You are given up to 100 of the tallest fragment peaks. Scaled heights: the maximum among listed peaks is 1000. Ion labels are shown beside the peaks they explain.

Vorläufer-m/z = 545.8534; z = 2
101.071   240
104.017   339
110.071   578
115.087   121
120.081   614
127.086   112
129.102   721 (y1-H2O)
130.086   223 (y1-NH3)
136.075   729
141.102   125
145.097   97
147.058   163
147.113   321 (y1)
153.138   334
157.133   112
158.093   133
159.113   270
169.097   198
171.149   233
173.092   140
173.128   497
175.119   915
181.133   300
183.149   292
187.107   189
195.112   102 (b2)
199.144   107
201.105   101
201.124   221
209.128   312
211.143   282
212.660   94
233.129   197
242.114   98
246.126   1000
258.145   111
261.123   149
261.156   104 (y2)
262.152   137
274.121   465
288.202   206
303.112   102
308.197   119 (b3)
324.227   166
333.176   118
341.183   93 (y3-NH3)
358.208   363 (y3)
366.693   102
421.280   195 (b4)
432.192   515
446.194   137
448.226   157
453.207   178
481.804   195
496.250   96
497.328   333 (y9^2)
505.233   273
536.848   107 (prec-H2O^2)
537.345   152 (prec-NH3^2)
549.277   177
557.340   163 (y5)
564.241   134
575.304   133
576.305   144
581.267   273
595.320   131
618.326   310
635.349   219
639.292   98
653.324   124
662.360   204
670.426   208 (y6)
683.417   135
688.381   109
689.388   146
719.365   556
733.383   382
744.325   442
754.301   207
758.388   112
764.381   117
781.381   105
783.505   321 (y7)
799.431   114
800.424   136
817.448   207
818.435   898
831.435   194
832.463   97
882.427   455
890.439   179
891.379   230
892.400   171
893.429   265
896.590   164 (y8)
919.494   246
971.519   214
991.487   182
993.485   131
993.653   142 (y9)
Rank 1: PPLLIAKPNK, 90%
Modifications: none
Monoisotopic mass: 1089.6910 Da
Precursor mass error: +1.1 ppm
Intensity explained: 16%
Backbone bonds with an ion: 8 of 9
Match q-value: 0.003
Neutral mass: 1089.692 Da

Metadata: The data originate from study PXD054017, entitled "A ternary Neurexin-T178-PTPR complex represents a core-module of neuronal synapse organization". Species listed for the study: Mus musculus and Rattus norvegicus. Experimental condition: material: brain membrane fraction; treatment: none (input membranes); method: Q Exactive HF-X, HCD top25. Digestion was done with trypsin. Fragmentation mode: HCD.